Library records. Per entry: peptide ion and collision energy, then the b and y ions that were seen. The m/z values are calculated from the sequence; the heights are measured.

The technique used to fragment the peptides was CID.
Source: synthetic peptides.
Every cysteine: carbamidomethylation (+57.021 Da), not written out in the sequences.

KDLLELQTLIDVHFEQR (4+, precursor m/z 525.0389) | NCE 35
175.119 4 y1+
179.110 1 b3++
239.454 1 y5+++
244.129 2 b2+
272.477 1 y6+++
290.148 1 y4++
300.174 2 b5++
303.178 8 y2+
356.716 5 b6++
357.213 5 b3+
358.677 5 y5++
386.208 5 y9+++
408.212 100 y6++
419.891 6 y10+++
420.745 19 b7++
432.220 4 y3+
462.577 15 y11+++
465.725 12 y7++
470.297 10 b4+
471.269 17 b8++
506.956 24 b13+++
522.267 1 y8++
543.286 3 y13+++
578.809 42 y9++
579.289 42 y4+
580.981 4 y14+++
584.353 6 b10++
598.993 26 b15+++
599.340 26 b5+
618.676 3 y15+++
629.333 50 y10++
641.679 9 b16+++
641.866 9 b11++
691.401 1 b12++
693.362 6 y11++
712.424 10 b6+
716.347 3 y5+
749.904 2 y12++
759.930 1 b13++
814.426 3 y13++
815.416 1 y6+
833.464 1 b14++
840.483 4 b7+
927.510 1 y15++
930.443 1 y7+
941.530 2 b8+
1054.614 1 b9+

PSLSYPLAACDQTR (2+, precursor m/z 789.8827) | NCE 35
276.167 1 y2+
298.176 2 b3+
385.208 2 b4+
404.225 3 y3+
411.182 1 y7++
516.251 4 y9++
519.252 2 y4+
548.271 10 b5+
597.782 3 y10++
641.298 1 y11++
645.324 2 b6+
679.283 9 y5+
697.840 4 y12++
741.356 3 y13++
750.320 18 y6+
758.408 8 b7+
821.357 11 y7+
829.445 5 b8+
900.483 3 b9+
934.441 4 y8+
1031.494 100 y9+
1175.540 4 b11+
1194.557 11 y10+
1281.589 8 y11+
1303.599 1 b12+
1394.673 1 y12+
1404.646 1 b13+
1481.705 1 y13+

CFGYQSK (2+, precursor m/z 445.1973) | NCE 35
147.113 1 y1+
234.145 7 y2+
263.137 9 y4++
291.648 2 y5++
308.106 22 b2+
362.203 8 y3+
365.128 8 b3+
365.182 8 y6++
525.267 10 y4+
528.191 2 b4+
582.288 100 y5+
656.250 3 b5+
729.357 5 y6+
743.282 1 b6+

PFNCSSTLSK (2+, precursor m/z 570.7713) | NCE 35
234.145 9 y2+
245.128 19 b2+
268.158 1 y5++
347.229 5 y3+
359.171 16 b3+
391.689 1 y7++
448.277 7 y4+
519.202 6 b4+
522.245 8 y9++
535.309 19 y5+
606.234 2 b5+
622.341 22 y6+
693.266 2 b6+
782.371 35 y7+
794.314 2 b7+
896.414 100 y8+
907.398 6 b8+
994.430 6 b9+
1043.483 24 y9+

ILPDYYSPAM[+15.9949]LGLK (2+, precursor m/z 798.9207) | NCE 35
227.175 1 b2+
260.197 1 y2+
317.218 1 y3+
324.228 1 b3+
373.217 1 y7++
430.302 1 y4+
439.255 1 b4+
498.265 1 y9++
577.338 1 y5+
579.797 1 y10++
602.318 2 b5+
637.310 1 y11++
648.375 1 y6+
685.837 100 y12++
742.379 2 y13++
745.428 4 y7+
765.382 5 b6+
832.460 7 y8+
852.414 2 b7+
949.467 1 b8+
995.523 4 y9+
1020.504 1 b9+
1158.586 2 y10+
1167.539 1 b10+
1273.613 1 y11+
1280.623 1 b11+
1337.645 1 b12+
1370.666 3 y12+
1450.729 1 b13+
1483.750 1 y13+

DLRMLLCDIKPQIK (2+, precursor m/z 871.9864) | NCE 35
260.197 1 y2+
385.219 2 b3+
388.255 1 y3+
421.261 1 y7++
485.308 38 y4+
501.276 1 y8++
509.246 1 b8++
516.260 2 b4+
557.818 1 y9++
613.403 7 y5+
614.360 2 y10++
629.344 8 b5+
678.362 3 b11++
679.880 1 y11++
726.487 34 y6+
742.392 13 b12++
742.428 13 b6+
757.931 4 y12++
798.934 11 b13++
814.473 100 y13++
841.514 7 y7+
902.459 13 b7+
1001.545 4 y8+
1017.486 61 b8+
1114.629 2 y9+
1130.570 21 b9+
1227.713 1 y10+
1258.665 66 b10+
1355.717 1 b11+
1358.753 2 y11+
1483.776 2 b12+
1514.854 1 y12+
1596.860 1 b13+

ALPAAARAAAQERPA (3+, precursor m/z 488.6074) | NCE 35
172.108 1 y3++
185.128 9 b2+
187.108 2 y2+
282.181 1 b3+
300.659 2 y5++
326.200 1 b7++
336.177 5 y6++
343.209 3 y3+
353.218 2 b4+
361.719 2 b8++
397.238 16 b9++
407.214 1 y8++
424.255 4 b5+
432.756 14 b10++
472.251 5 y4+
495.293 1 b6+
496.785 2 b11++
520.783 12 y10++
556.302 10 y11++
561.307 6 b12++
591.821 6 y12++
600.310 6 y5+
639.357 9 b13++
640.347 100 y13++
651.394 2 b7+
671.347 9 y6+
687.884 2 b14++
722.431 2 b8+
742.384 1 y7+
793.468 2 b9+
813.421 1 y8+
864.505 1 b10+